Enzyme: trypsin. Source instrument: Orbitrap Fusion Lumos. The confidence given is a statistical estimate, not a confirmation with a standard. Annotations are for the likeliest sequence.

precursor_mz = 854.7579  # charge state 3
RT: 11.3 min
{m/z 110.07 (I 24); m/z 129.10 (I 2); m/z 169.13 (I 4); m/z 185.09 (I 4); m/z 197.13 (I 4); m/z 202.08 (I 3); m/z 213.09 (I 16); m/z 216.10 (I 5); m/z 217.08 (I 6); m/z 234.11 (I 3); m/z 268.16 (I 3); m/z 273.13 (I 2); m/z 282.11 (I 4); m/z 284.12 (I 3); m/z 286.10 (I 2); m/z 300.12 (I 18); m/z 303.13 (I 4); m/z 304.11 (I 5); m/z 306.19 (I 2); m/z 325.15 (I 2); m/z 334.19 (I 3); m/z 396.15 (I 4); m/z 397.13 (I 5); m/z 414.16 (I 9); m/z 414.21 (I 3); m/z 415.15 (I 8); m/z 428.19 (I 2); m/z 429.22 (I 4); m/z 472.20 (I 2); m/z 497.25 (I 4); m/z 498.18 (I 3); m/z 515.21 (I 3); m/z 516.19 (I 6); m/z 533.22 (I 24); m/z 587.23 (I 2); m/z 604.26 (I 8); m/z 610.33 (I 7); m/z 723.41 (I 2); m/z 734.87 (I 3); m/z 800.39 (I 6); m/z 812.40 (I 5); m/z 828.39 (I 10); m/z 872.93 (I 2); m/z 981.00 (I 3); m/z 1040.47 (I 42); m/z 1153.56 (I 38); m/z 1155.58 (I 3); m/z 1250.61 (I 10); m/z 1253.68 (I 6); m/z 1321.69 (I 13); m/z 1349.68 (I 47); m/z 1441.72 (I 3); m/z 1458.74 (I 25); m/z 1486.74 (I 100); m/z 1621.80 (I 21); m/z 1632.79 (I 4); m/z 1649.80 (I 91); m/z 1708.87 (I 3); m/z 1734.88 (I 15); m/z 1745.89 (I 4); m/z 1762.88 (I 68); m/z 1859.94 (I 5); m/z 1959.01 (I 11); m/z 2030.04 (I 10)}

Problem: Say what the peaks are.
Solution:
| m/z | ion |
|---|---|
| 234.11 | y_2 |
| 533.22 | y_5 |
| 604.26 | y_6 |
| 429.22 | b_4 |
| 828.39 | b_8 |
| 1040.47 | b_10 |
| 1153.56 | b_11 |
| 1250.61 | b_12 |
| 1349.68 | b_13 |
| 1486.74 | b_14 |
| 1649.80 | b_15 |
| 1762.88 | b_16 |
| 1859.94 | b_17 |
| 1959.01 | b_18 |
| 2030.04 | b_19 |
| 216.10 | y_2-H2O |
| 217.08 | y_2-NH3 |
| 303.13 | y_3-H2O |
| 304.11 | y_3-NH3 |
| 515.21 | y_5-H2O |
| 516.19 | y_5-NH3 |
| 587.23 | y_6-NH3 |
| 734.87 | b_14-H2O 2+ |
| 872.93 | b_16-H2O 2+ |
| 1321.69 | a_13 |
| 1458.74 | a_14 |
| 1621.80 | a_15 |
| 1734.88 | a_16 |
| 169.13 | internal PV-CO |
| 185.09 | internal SP |
| 197.13 | internal PV |
| 202.08 | internal SN |
| 213.09 | internal PD |
| 268.16 | internal PVA |
| 282.11 | internal SPD-H2O |
| 284.12 | internal APD |
| 300.12 | internal SPD |
| 334.19 | internal PVH |
| 414.16 | internal PDSN |
| 414.21 | internal HYI |
| 497.25 | internal PVHY |
| 610.33 | internal PVHYI |
| 110.07 | immonium H |

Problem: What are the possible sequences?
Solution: RGQSPQSSPDLPVHYIPVAPDSNT (99%)

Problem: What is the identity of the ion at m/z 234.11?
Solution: Assignment for m/z 234.11: y_2, i.e. the last 2 residues (NT), charge 1+.

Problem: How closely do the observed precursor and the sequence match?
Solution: The calculated m/z comes out at 854.7576, for an error of +0.3 ppm.

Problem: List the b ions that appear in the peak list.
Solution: b4, b8, b10, b11, b12, b13, b14, b15, b16, b17, b18 and b19.

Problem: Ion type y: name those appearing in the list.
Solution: y2, y5 and y6.